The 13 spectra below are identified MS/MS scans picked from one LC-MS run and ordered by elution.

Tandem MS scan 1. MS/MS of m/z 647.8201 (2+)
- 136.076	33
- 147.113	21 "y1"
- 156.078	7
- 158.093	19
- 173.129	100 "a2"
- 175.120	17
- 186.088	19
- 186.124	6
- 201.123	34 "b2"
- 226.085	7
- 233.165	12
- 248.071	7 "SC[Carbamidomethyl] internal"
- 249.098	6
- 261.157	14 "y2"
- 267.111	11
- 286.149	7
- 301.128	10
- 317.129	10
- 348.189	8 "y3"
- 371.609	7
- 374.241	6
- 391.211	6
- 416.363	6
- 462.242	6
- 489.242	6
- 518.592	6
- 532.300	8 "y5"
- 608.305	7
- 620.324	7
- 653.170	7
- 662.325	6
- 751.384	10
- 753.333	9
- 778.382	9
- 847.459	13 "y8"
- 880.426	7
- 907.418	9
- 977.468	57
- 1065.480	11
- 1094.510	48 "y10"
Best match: TVSC[Carbamidomethyl]SDIIASNK
Confidence: firm, 99%
Modifications: carbamidomethylation on C4; Calculated monoisotopic mass: 1293.6235 Da; Precursor mass error: +1.7 ppm; Observed mass: 1293.626 Da; Peptide ends: one end was not made by the enzyme; Residues the ladder does not order: T1-V2, S3-C4, S5-I7, I8-A9

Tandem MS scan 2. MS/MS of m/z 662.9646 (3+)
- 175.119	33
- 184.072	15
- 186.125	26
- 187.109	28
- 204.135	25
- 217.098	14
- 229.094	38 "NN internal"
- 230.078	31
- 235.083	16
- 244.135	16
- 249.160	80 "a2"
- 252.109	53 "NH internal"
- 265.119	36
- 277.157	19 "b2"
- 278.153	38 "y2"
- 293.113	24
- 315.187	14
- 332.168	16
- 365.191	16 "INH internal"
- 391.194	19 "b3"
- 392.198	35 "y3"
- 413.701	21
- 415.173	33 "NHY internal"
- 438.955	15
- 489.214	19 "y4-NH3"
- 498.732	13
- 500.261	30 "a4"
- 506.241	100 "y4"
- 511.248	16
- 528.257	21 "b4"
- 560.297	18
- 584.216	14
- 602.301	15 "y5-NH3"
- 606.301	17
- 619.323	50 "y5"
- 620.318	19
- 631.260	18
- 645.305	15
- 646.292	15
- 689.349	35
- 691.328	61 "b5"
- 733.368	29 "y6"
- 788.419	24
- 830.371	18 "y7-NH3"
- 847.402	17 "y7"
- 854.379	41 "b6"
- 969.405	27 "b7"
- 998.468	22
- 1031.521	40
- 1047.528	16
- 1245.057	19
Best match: YINHYYN[Deamidated]GNNNINNMK
Confidence: good, 85%
Modifications: deamidation on N7; Calculated monoisotopic mass: 1985.8690 Da; Precursor mass error: +1.5 ppm; Observed mass: 1985.872 Da; Residues the ladder does not order: Y1-I2, G8-N9, M15-K16

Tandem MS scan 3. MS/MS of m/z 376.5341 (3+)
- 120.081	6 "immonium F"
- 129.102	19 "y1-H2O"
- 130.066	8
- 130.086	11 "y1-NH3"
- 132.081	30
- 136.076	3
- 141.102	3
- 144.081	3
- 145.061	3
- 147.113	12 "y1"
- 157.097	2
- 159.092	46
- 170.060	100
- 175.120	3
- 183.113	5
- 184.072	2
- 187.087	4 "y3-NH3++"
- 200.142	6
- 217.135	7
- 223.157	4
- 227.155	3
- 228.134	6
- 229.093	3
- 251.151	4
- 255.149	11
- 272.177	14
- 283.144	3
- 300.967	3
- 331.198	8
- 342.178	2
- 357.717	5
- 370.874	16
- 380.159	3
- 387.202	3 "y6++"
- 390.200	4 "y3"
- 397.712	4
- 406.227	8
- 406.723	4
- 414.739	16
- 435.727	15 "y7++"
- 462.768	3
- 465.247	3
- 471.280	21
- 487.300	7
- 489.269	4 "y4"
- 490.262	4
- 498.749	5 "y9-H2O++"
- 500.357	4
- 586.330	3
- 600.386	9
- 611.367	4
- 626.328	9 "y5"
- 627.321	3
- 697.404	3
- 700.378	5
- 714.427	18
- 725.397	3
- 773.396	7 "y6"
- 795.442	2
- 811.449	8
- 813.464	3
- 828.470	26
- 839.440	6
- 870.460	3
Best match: IGSPFHVNEK
Confidence: firm, 99%
Modifications: none; Calculated monoisotopic mass: 1126.5771 Da; Precursor mass error: +3.0 ppm; Observed mass: 1126.580 Da; Peptide ends: one end was not made by the enzyme; Residues the ladder does not order: I1-S3, N8-E9

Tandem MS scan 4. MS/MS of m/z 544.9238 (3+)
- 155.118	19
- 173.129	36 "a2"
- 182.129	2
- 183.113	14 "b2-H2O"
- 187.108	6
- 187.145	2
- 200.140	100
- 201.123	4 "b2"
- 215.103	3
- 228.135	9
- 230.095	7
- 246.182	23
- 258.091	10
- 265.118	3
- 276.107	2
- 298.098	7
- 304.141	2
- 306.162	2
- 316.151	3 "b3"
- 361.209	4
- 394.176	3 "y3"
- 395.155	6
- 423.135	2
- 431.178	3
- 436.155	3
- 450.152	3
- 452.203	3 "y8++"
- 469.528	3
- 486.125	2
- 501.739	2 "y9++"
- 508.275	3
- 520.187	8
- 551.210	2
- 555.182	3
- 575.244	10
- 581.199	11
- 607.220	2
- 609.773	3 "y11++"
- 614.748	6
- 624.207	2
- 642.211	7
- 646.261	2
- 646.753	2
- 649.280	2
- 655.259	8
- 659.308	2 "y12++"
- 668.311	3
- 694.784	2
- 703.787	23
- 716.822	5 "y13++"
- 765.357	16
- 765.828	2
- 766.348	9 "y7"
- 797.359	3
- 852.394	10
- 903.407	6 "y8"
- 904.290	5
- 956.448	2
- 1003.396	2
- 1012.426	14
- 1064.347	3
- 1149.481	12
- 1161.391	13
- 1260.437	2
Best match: SIDVTDVHGDSISC[Carbamidomethyl]K
Confidence: good, 90%
Modifications: carbamidomethylation on C14; Calculated monoisotopic mass: 1631.7461 Da; Precursor mass error: +2.1 ppm; Observed mass: 1631.750 Da; Peptide ends: one end was not made by the enzyme; Residues the ladder does not order: S1-I2, T5-D6, G9-I12, S13-K15

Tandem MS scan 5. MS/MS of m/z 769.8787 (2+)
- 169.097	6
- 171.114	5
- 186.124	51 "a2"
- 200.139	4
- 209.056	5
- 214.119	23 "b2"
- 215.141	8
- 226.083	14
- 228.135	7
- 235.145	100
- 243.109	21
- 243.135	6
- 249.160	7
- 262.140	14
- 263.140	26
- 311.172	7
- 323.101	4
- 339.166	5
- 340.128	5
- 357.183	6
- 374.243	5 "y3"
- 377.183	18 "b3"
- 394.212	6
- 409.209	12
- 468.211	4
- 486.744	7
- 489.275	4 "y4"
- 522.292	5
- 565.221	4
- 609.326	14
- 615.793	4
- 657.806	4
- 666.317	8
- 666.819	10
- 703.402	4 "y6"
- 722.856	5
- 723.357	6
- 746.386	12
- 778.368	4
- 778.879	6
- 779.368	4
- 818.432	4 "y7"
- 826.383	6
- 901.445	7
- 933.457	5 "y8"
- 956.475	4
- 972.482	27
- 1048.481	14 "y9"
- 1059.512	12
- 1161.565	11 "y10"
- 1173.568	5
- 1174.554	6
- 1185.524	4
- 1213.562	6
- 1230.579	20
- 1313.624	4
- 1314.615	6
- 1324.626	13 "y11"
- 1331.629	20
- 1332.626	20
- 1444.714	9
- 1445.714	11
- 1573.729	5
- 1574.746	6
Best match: NVYLDDDTLDNLK selected as M+1
Confidence: firm, 99%
Modifications: none; Calculated monoisotopic mass: 1536.7308 Da; Observed mass: 1537.743 Da (M+1 peak); Residues the ladder does not order: N1-V2, T8-L9, N11-K13

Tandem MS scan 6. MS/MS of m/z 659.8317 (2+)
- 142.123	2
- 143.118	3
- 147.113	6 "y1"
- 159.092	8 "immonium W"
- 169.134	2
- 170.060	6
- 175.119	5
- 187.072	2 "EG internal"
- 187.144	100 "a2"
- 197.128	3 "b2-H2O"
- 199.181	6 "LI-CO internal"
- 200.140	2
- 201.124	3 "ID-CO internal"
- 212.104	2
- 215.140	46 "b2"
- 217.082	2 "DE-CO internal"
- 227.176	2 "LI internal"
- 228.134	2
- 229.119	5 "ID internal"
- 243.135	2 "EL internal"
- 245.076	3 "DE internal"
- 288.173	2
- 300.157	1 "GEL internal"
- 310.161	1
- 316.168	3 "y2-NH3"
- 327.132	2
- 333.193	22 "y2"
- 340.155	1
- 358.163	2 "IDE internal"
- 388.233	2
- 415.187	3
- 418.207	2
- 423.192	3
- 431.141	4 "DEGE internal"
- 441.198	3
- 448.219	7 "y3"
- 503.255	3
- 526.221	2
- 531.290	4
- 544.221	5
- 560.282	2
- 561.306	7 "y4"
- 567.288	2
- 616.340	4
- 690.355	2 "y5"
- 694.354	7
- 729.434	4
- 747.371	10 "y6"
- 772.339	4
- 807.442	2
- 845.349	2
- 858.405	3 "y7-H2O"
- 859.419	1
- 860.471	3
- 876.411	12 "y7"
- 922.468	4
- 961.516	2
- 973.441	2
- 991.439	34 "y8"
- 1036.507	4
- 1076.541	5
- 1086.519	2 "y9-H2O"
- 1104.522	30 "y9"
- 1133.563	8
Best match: TLIDEGELDWK
Confidence: firm, 99%
Modifications: none; Calculated monoisotopic mass: 1317.6452 Da; Precursor mass error: +2.7 ppm; Observed mass: 1317.649 Da; Peptide ends: one end was not made by the enzyme; Residues the ladder does not order: T1-L2

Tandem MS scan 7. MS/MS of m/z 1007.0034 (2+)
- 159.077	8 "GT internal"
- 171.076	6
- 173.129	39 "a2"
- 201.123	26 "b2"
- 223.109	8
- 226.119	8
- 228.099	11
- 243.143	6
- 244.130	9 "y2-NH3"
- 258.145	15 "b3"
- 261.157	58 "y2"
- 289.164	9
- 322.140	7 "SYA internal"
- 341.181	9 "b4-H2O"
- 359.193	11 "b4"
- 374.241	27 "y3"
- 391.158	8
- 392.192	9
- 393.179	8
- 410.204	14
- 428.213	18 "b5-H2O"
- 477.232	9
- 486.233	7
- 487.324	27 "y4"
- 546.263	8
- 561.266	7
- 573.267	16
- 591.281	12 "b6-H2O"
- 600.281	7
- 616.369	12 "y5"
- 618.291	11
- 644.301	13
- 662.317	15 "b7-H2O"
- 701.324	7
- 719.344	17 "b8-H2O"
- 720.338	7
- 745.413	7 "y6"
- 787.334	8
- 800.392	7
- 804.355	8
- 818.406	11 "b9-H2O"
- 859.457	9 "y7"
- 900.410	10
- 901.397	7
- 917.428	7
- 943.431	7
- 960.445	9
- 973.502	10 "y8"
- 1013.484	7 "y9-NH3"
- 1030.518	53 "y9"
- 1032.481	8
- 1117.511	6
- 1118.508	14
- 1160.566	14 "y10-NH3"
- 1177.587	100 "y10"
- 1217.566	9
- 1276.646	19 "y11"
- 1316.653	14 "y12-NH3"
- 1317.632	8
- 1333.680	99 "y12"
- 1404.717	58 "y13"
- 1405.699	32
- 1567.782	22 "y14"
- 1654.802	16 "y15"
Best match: SLGTSYAGVFGNNEELINK
Confidence: firm, 99%
Modifications: none; Calculated monoisotopic mass: 2011.9851 Da; Precursor mass error: +3.6 ppm; Observed mass: 2011.992 Da; Peptide ends: one end was not made by the enzyme; Residues the ladder does not order: S1-L2, N18-K19

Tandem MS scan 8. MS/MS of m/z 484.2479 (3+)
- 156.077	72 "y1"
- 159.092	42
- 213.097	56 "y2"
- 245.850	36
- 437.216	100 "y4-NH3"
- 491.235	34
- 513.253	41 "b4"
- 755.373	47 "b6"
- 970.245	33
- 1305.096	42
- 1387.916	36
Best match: DLHFLEELQLGH
Confidence: good, 85%
Modifications: none; Calculated monoisotopic mass: 1449.7252 Da; Precursor mass error: -2.3 ppm; Observed mass: 1449.722 Da; Peptide ends: one end was not made by the enzyme; Residues the ladder does not order: D1-F4, L5-E6, E7-L10

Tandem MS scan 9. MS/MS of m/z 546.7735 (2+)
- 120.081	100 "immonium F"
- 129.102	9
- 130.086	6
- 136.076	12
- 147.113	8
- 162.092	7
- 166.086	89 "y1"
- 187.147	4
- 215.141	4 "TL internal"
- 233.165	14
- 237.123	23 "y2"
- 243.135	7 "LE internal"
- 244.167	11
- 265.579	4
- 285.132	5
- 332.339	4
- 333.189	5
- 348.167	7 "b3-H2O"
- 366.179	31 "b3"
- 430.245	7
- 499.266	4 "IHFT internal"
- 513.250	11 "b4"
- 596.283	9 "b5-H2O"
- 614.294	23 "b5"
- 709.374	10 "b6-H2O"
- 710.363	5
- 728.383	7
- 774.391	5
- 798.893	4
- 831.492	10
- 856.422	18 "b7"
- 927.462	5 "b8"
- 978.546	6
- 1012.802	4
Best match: DIHFTLEAF
Confidence: firm, 99%
Modifications: none; Calculated monoisotopic mass: 1091.5288 Da; Precursor mass error: +3.4 ppm; Observed mass: 1091.532 Da; Peptide ends: one end was not made by the enzyme; Residues the ladder does not order: D1-H3, L6-E7

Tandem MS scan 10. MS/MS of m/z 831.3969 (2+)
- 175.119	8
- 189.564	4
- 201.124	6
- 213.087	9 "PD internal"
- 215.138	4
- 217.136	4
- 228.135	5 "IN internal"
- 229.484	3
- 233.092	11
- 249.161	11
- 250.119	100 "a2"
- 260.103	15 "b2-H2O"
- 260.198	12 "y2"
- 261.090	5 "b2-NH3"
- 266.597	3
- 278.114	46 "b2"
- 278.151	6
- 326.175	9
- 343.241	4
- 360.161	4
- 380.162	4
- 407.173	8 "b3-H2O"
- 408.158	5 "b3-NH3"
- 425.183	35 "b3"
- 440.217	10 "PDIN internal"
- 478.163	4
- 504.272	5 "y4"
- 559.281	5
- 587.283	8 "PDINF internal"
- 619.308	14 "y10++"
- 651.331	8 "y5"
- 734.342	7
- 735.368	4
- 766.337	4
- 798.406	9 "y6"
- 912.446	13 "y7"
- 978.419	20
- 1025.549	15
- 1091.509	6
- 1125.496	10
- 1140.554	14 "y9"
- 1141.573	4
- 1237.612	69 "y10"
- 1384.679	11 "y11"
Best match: NYFPDINFFEDIK
Confidence: firm, 99%
Modifications: none; Calculated monoisotopic mass: 1660.7773 Da; Precursor mass error: +1.2 ppm; Observed mass: 1660.779 Da; Peptide ends: one end was not made by the enzyme; Residues the ladder does not order: N1-Y2, D5-I6, E10-D11, I12-K13

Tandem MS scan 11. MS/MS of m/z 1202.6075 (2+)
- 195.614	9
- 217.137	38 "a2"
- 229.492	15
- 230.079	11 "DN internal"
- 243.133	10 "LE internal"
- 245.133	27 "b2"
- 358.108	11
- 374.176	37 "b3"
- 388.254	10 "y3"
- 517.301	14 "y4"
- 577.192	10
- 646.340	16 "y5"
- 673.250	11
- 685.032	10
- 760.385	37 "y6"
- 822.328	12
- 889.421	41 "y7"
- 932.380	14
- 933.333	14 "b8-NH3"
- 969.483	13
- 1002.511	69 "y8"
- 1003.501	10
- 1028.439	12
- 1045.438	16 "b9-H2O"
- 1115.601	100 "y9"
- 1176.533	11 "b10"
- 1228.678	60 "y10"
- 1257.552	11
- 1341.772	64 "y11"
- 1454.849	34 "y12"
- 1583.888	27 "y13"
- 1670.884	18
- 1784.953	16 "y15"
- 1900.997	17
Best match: MLEMDNSELLILLENEEQLK
Confidence: firm, 99%
Modifications: none; Calculated monoisotopic mass: 2403.1913 Da; Precursor mass error: +3.8 ppm; Observed mass: 2403.200 Da; Peptide ends: one end was not made by the enzyme; Residues the ladder does not order: M1-L2, M4-D5, N6-S7, Q18-K20

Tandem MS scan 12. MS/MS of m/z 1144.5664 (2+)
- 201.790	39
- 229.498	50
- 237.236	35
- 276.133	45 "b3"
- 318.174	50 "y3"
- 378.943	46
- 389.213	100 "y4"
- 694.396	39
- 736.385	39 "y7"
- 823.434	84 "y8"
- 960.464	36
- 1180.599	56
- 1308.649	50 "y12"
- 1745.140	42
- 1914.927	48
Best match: AFGVSEEFIENEISSFIANGK
Confidence: good, 90%
Modifications: none; Calculated monoisotopic mass: 2287.1008 Da; Precursor mass error: +7.6 ppm; Observed mass: 2287.118 Da; Peptide ends: one end was not made by the enzyme; Residues the ladder does not order: A1-G3, V4-I9, E10-I13, S15-I17, N19-K21

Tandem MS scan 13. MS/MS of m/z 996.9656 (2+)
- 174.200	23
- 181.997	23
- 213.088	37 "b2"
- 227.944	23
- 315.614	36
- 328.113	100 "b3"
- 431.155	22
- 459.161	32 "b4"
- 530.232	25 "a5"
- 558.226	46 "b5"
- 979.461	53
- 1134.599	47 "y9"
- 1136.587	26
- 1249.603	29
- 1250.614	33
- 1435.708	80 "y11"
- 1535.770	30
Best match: DPDMVWDFWSLRPESL
Confidence: good, 90%
Modifications: none; Calculated monoisotopic mass: 1991.9087 Da; Precursor mass error: +4.0 ppm; Observed mass: 1991.917 Da; Peptide ends: one end was not made by the enzyme; Residues the ladder does not order: D1-P2, W6-D7, F8-L16

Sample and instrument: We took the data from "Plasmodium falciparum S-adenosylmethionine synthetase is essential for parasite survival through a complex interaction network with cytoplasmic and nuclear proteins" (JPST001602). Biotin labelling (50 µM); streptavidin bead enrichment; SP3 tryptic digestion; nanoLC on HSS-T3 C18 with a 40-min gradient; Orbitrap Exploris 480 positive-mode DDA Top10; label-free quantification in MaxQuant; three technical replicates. Cleaved with trypsin. Precursor fragmentation: HCD.